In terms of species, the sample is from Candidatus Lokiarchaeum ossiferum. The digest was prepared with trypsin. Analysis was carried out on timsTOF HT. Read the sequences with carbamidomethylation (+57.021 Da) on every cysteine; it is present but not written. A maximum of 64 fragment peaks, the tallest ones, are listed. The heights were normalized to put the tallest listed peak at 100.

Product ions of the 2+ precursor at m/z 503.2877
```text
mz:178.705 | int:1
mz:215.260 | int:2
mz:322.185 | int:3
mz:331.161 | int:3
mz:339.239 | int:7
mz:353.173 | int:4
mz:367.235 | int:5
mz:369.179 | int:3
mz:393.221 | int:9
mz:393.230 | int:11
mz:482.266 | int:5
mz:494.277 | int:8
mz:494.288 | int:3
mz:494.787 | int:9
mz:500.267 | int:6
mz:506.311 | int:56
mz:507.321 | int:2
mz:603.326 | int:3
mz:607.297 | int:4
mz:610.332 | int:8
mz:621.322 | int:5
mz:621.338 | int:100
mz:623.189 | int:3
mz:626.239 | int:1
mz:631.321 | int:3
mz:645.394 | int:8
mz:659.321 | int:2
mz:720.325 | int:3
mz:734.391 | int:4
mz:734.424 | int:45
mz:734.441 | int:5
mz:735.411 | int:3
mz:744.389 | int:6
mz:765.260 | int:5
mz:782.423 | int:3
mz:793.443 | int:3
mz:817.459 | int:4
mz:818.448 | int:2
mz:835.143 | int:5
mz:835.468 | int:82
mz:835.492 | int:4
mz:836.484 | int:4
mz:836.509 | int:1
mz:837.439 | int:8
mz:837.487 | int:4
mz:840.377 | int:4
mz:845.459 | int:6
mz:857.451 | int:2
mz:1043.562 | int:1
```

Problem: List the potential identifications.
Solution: GITIDLAFR
How sure: confident, 99%

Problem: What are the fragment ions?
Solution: 322.185 y2; 367.235 b4-H2O; 393.221 y3; 482.266 b5-H2O; 494.288 precursor-H2O^2; 500.267 b5; 506.311 y4; 603.326 y5-H2O; 621.338 y5; 734.424 y6; 817.459 y7-H2O; 818.448 y7-NH3; 835.468 y7

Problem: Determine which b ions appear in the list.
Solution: b5.

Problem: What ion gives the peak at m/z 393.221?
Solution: For m/z 393.221, the assignment is y3: the last 3 residues (AFR), charge 1+.

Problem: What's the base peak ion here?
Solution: Ion: y5. m/z: 621.338. Corresponds to the last 5 residues (DLAFR), charge 1+.

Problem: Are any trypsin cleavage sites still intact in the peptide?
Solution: Zero.